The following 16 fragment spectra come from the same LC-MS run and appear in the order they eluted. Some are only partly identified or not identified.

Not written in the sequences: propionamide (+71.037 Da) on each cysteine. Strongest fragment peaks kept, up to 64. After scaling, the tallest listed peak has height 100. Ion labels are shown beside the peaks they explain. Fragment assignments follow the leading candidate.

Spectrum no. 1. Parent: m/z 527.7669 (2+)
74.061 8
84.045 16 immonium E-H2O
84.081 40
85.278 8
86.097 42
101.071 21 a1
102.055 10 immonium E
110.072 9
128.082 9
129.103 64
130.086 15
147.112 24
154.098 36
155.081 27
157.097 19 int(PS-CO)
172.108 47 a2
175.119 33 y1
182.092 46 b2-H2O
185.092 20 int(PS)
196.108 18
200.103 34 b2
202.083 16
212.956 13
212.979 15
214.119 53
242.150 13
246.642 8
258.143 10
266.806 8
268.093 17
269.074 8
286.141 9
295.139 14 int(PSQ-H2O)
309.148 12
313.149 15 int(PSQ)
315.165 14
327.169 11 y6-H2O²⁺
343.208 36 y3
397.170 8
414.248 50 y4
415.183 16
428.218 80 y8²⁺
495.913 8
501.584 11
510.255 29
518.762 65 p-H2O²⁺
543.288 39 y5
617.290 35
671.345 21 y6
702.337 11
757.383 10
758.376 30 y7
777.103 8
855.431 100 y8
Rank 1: QAPSQEAPAR [99%]
Matched intensity: 53%
Order taken from the database: Q1-A2, P8-A9

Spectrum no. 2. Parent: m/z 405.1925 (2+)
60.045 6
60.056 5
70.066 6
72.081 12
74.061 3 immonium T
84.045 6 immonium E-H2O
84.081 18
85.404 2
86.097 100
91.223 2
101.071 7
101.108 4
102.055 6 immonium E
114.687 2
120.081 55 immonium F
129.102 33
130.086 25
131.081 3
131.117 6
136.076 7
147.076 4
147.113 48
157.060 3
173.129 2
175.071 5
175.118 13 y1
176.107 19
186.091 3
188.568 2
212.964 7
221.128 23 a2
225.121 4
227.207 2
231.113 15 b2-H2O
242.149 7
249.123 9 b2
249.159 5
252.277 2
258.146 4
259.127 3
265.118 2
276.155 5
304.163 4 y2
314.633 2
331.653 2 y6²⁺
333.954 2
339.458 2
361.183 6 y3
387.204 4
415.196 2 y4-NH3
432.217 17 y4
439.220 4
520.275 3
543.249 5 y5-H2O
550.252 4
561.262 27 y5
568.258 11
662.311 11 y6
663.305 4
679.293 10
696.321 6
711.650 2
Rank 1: FTEAGER [99%]
Matched intensity: 33%
From protein: Large ribosomal subunit protein uL24m (MRPL24, Q3SYS0)
Position in protein: 137-143
Order taken from the database: none

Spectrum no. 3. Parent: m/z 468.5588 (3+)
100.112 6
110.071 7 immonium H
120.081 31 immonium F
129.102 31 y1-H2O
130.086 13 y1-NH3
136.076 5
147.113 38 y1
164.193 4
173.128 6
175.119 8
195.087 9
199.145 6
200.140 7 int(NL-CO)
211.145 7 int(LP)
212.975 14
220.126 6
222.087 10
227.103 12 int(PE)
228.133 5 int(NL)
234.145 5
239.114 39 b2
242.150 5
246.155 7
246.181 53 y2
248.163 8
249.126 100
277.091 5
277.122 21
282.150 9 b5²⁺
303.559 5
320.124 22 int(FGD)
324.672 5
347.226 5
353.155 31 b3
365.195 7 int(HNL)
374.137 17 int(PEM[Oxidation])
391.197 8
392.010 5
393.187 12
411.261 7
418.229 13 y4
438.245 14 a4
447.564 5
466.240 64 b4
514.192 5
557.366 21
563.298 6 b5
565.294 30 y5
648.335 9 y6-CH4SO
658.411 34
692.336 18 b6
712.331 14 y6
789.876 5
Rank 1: THNLPEM[Oxidation]FGDVK [99%]
Matched intensity: 59%
From protein: Uridine phosphorylase (UPP2, A0AAF6DLQ4)
Position in protein: 89-100
Order taken from the database: T1-H2, G9-D10

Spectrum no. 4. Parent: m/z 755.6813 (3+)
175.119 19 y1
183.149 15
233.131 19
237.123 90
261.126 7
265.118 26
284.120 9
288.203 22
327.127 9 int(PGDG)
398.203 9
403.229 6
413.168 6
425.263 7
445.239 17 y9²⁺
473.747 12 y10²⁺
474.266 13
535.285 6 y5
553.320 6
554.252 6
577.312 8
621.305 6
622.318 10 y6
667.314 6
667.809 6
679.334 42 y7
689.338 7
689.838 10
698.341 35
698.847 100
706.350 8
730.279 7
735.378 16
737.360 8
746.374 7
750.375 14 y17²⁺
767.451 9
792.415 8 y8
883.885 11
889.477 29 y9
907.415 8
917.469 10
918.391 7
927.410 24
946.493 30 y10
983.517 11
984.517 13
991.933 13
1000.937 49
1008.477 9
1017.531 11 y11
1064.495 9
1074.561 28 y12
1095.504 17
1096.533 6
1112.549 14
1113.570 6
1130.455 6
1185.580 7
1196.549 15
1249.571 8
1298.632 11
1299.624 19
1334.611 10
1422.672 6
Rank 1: TTCSSGSAPGDGVGAGPLGSSSSVR [90%]
Matched intensity: 24%
From protein: CKLF like MARVEL transmembrane domain containing 7 (CMTM7, F6QLQ6)
Position in protein: 10-34
Order taken from the database: T1-A8, P9-V13, S21-V24
Probably mixed in: TYFSCTSAHTSTGDGTAMVTR (3+, m/z 755.67): 265.118 is b2 | 577.312 is y5 | 735.378 is y7 | 1008.477 is y10 | 1095.504 is y11 | 1196.549 is y12

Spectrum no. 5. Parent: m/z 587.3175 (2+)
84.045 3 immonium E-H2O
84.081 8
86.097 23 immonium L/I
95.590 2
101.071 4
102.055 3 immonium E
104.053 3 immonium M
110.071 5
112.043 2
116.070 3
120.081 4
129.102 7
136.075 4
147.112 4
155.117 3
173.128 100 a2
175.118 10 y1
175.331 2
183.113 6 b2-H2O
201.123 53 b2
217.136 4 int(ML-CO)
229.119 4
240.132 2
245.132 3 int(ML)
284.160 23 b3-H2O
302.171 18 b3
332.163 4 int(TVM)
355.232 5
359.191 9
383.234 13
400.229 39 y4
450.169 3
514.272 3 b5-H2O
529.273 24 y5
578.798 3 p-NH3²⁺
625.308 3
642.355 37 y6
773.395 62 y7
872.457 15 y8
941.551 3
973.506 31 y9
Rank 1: TVTVMLEPAGR [99%]
Matched intensity: 84%
From protein: Acyl-CoA thioesterase 4 (DNAL1, F1MS49)
Position in protein: 2-12
Order taken from the database: T1-V2, P8-G10

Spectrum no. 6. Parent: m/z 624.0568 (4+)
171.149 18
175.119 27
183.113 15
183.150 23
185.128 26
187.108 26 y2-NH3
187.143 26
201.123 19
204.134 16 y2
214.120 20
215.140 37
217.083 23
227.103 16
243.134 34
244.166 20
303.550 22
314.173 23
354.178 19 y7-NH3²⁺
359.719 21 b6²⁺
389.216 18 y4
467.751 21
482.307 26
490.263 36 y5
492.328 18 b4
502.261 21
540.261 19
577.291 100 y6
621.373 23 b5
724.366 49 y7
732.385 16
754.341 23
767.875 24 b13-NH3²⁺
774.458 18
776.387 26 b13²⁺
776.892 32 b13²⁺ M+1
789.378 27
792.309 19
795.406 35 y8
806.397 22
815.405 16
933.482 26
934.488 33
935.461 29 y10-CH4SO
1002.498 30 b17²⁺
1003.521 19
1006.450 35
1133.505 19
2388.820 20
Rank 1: KHLIEPLQYDEQGM[Oxidation]AFSTGQGK [90%]
Matched intensity: 41%
From protein: Small ribosomal subunit protein uS9m (MRPS9, Q58DQ5)
Position in protein: 254-275
Order taken from the database: K1-I4, L7-G13, G19-Q20, G21-K22

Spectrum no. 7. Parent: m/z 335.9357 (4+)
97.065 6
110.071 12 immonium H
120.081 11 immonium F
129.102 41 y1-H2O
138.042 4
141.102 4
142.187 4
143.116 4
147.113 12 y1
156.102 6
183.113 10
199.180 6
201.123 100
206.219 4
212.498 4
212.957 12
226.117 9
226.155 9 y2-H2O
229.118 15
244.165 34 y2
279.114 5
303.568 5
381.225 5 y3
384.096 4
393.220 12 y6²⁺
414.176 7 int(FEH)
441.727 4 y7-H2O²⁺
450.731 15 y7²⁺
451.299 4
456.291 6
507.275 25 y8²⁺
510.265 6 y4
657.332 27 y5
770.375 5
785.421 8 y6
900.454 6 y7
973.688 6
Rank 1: VDLIDKFEHPK [99%]
Matched intensity: 51%
From protein: Phenylalanine--tRNA ligase, mitochondrial (FARS2, Q08D87)
Position in protein: 391-401
Order taken from the database: V1-L3

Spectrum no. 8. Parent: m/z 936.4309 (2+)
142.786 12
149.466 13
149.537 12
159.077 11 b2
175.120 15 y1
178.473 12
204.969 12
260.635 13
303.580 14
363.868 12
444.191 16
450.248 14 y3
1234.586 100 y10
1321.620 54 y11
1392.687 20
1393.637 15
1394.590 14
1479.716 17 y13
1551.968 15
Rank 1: ASFSSASPEQMDLAFQR [90%]
Matched intensity: 54%
From protein: Kynurenine/alpha-aminoadipate aminotransferase, mitochondrial (AADAT, Q5E9N4)
Position in protein: 400-416
Order taken from the database: A1-S2, F3-S4, S5-A6, P8-A14, F15-Q16

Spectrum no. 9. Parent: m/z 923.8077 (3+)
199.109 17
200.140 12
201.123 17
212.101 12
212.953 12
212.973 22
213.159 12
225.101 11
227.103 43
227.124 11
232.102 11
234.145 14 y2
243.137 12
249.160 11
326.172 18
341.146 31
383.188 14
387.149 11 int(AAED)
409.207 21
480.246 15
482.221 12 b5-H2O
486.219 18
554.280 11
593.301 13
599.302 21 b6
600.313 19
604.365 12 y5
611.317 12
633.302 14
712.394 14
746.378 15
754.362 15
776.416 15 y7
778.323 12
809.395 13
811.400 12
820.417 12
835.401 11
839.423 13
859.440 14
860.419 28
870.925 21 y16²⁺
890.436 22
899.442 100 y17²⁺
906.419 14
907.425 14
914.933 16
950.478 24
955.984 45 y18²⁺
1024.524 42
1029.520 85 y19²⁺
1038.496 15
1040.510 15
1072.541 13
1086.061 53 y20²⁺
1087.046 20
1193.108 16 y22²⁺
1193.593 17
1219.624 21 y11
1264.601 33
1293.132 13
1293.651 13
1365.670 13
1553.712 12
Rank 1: LAAEDVIFIGPDTHAIQAMGDKIESK [90%]
Matched intensity: 34%
From protein: Propionyl-CoA carboxylase alpha chain, mitochondrial (PCCA, A0A3Q1LYL5)
Position in protein: 156-181
Order taken from the database: L1-E4, D5-V6, P11-A15, I16-M19, G20-D21, K22-E24, S25-K26

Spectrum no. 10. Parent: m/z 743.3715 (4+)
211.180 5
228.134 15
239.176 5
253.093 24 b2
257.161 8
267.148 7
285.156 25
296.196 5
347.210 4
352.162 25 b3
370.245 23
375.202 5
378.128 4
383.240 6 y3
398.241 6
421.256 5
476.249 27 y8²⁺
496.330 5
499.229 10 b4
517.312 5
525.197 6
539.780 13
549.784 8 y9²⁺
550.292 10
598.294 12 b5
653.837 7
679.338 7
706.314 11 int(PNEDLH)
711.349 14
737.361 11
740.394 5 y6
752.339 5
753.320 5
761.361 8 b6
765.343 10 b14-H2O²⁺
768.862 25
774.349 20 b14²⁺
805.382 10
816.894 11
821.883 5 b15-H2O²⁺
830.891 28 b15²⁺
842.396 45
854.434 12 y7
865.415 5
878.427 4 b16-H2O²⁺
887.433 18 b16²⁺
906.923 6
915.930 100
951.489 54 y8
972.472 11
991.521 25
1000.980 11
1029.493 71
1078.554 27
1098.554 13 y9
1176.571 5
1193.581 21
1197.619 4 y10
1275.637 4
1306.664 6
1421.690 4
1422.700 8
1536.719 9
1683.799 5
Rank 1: DHVFVYFTDHGATGILVFPNEDLHVK [99%]
Matched intensity: 33%
From protein: Legumain (LGMN, Q95M12)
Position in protein: 139-164
Order taken from the database: D1-H2, F7-G14, E21-L23, H24-K26

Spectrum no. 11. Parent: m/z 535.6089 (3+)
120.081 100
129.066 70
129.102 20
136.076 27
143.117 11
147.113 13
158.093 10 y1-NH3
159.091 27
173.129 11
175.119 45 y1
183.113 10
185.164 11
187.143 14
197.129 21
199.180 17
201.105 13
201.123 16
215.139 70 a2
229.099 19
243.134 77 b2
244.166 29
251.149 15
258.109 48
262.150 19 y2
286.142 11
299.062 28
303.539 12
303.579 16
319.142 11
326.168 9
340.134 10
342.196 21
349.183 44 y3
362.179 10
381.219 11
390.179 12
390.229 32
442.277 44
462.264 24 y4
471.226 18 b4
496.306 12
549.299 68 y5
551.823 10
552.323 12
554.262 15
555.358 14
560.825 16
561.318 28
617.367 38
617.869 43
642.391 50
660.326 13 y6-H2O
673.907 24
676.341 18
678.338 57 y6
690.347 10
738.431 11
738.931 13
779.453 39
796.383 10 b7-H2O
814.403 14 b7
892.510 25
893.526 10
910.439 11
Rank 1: IEPMLETLESLSSR [99%]
Matched intensity: 30%
From protein: Microtubule actin crosslinking factor 1 (MACF1, A0AAA9T0L5)
Position in protein: 6003-6016
Order taken from the database: I1-E2, P3-M4, L5-T7

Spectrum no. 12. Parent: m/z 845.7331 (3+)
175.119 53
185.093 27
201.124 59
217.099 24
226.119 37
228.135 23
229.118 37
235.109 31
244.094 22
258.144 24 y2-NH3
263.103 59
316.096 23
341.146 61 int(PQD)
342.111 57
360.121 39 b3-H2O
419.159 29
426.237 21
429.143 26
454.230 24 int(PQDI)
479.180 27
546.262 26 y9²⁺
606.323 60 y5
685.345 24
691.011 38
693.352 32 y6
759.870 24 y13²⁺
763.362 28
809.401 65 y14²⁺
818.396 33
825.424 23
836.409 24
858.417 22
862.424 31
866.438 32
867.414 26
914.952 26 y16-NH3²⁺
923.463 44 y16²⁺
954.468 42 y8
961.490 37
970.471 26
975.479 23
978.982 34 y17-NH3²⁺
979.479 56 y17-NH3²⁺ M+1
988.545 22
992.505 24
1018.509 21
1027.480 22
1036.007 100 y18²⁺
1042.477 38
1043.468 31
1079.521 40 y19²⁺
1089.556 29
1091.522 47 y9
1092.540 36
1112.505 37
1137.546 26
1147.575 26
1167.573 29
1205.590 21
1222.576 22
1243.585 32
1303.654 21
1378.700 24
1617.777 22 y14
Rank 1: ETM[Oxidation]SPQDIVQDAIHNFSPAYQK [90%]
Matched intensity: 36%
From protein: Transmembrane protein 184A (TMEM184A, Q1RMW2)
Position in protein: 342-363
Order taken from the database: E1-M3, P5-Q6, D7-I8, Q10-I13, N15-F16, P18-K22

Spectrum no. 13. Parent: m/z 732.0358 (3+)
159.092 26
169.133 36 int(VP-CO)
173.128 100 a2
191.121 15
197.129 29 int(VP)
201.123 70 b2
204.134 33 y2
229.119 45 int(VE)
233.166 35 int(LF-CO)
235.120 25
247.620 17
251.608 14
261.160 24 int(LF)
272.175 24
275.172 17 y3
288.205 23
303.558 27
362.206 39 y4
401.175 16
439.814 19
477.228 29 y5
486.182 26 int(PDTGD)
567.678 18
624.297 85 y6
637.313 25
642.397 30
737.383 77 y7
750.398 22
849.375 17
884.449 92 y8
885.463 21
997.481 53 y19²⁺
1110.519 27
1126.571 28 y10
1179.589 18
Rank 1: TVPVPDTGDSVELFIFDSAGK [90%]
Matched intensity: 68%
From protein: Intraflagellar transport protein 27 homolog (IFT27, Q0VCN3)
Position in protein: 48-68
Order taken from the database: T1-V2, P3-V11, E12-L13, G20-K21

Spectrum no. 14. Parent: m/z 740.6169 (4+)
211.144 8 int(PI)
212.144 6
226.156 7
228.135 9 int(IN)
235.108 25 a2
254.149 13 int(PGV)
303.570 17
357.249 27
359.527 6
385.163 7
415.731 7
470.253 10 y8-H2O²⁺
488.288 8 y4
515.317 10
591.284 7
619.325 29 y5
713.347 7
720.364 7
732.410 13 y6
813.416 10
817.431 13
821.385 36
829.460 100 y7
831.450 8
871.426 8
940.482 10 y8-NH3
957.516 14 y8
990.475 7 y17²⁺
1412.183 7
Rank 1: DFPGVYSTINAHQWSEAVQPIMEALR [60%]

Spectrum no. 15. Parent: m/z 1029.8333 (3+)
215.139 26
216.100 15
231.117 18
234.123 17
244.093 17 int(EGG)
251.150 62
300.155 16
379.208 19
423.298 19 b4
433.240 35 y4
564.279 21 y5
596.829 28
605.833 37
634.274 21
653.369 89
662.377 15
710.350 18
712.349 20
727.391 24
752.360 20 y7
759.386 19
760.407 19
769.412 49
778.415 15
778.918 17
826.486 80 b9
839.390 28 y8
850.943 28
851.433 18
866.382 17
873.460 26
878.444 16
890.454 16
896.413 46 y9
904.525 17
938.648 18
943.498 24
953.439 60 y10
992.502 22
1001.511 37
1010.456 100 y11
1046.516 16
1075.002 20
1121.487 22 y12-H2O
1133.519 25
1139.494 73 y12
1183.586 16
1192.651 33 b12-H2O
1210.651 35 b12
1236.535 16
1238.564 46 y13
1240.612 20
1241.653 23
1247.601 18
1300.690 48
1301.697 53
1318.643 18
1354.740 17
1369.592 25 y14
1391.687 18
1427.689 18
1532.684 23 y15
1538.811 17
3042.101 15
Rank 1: VPLIGFAGAPWTLMTYMVEGGGSSTMSQAK [90%]
Matched intensity: 38%
From protein: Uroporphyrinogen decarboxylase (UROD, A0AAA9RWR1)
Position in protein: 149-178
Order taken from the database: V1-I4, G5-A9, P10-T12, L13-T15, S24-T25, S27-K30

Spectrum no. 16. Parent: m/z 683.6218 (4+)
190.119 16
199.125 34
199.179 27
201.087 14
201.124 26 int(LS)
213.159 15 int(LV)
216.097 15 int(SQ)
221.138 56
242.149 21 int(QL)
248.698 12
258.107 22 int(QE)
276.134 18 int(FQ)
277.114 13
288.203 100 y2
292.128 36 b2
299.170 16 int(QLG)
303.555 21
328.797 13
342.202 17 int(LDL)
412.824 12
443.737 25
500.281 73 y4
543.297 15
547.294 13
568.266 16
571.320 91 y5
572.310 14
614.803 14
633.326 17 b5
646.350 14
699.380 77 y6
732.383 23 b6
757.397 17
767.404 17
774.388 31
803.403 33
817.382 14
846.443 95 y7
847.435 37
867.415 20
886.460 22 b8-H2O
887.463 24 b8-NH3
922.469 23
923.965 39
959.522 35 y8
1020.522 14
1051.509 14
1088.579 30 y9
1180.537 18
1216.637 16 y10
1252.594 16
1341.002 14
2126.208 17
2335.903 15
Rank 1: YQLDLVATLSQLGLQELFQAPDLR [90%]
Matched intensity: 54%
From protein: Alpha-2-antiplasmin (SERPINF2, P28800)
Position in protein: 344-367
Order taken from the database: Y1-Q2, L3-L5, A7-L14, P21-D22, L23-R24

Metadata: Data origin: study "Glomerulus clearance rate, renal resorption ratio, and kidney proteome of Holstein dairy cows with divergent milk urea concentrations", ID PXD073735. Derived from Bos taurus. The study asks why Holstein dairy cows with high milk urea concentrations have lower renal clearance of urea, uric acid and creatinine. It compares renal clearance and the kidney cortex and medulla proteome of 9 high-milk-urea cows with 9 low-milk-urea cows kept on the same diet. Conditions of this sample: strain: German Holstein; material: kidney cortex and medulla; medium: total mixed ration, 15% crude protein. Protease for the digest: trypsin. Acquisition was done on Q Exactive HF.